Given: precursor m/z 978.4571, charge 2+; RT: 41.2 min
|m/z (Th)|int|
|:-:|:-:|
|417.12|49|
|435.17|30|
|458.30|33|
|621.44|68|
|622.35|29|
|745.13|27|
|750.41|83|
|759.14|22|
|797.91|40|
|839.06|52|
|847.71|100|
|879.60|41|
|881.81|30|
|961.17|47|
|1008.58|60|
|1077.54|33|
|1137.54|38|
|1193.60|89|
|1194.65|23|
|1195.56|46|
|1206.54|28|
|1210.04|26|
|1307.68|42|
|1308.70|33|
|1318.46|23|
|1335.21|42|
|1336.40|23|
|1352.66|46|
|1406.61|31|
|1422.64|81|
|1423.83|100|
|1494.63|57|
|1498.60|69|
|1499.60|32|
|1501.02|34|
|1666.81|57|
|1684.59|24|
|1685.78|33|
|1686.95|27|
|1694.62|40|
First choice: VYVTADNGQEEEYSVPR
Estimated confidence: almost certain, 99%
Theoretical neutral mass: 1954.8908 Da
Explained intensity: 55%
Bonds covered: 11 of 16
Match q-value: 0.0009
Residues whose order the peaks leave open: V1-Y2, T4-A5, G8-Q9, S14-V15, P16-R17
Peak labels: y4 at 458.30; y5 at 621.44; y5 isotope at 622.35; y6 at 750.41; y14++ at 797.91; y15++ at 847.71; y7 at 879.60; y8 at 1008.58; b10 at 1077.54; y10 at 1193.60; y10 isotope at 1194.65; b11 at 1206.54; y11 at 1307.68; y11 isotope at 1308.70; b12-NH3 at 1318.46; y12 at 1422.64; b13 at 1498.60; b13 isotope at 1499.60; b15-H2O at 1666.81; b15 at 1684.59

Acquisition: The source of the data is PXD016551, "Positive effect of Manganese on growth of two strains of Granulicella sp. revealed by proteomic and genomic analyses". Organism: Granulicella sp. The study tests how manganese, the trace element that best enhanced growth, changes the cytosolic proteome of two Acidobacteria strains (Granulicella sp. 5B5 and WH15) isolated from decaying wood. Cultures grown in PSYL5 medium with MnCl2 or without trace elements were harvested at day 4 in triplicate, and protein lanes were cut into gel slices for LC-MS/MS. Sample conditions: strain: WH15; genome: CP042596; material: cells (cytosolic protein extract); time: day 4 of growth; medium: PSYL5 medium. The enzyme used for digestion was trypsin. For these measurements the instrument was LTQ Orbitrap Velos and fragmentation was done by CID. Fragments were measured at unit resolution, so match them within 0.5 m/z.